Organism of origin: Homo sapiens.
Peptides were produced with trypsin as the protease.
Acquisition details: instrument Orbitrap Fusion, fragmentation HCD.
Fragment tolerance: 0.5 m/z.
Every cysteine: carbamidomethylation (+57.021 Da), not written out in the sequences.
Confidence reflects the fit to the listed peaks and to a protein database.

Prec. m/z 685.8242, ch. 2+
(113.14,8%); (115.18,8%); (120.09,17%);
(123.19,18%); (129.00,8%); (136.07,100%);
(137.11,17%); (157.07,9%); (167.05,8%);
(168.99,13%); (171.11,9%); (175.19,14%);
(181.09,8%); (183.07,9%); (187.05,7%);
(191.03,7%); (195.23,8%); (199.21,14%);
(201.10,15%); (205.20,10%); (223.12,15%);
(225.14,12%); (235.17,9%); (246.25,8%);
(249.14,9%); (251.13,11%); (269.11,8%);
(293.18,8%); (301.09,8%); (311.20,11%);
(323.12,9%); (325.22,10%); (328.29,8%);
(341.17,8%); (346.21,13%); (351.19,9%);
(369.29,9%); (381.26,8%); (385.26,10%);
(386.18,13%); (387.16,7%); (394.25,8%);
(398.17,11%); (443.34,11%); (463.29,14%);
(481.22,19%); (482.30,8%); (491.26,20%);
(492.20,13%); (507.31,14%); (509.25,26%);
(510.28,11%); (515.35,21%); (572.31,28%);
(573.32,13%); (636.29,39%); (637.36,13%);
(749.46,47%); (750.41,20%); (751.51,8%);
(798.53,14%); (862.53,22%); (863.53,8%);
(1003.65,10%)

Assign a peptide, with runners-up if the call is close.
{"[Gln->pyro-Glu]-QFSYLIENM[Oxidation]AR": "99%"}

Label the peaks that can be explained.
immonium Y	136.07
y6	749.46
y5	636.29
b4	509.25
y7	862.53
b4-H2O	491.26
y6 13C	750.41
a4	481.22
immonium F	120.09
y4	507.31
y1	175.19
b3	346.21
y5 13C	637.36
b4 13C	510.28
y1-H2O	157.07
b3-H2O	328.29
y7 13C	863.53
y2	246.25

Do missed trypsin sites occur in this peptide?
No site was missed.

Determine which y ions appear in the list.
y1, y2, y4, y5, y6 and y7.

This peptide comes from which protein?
Small ribosomal subunit protein uS2m (MRPS2, Q9Y399), residues 150 to 160.

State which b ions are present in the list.
b3 and b4.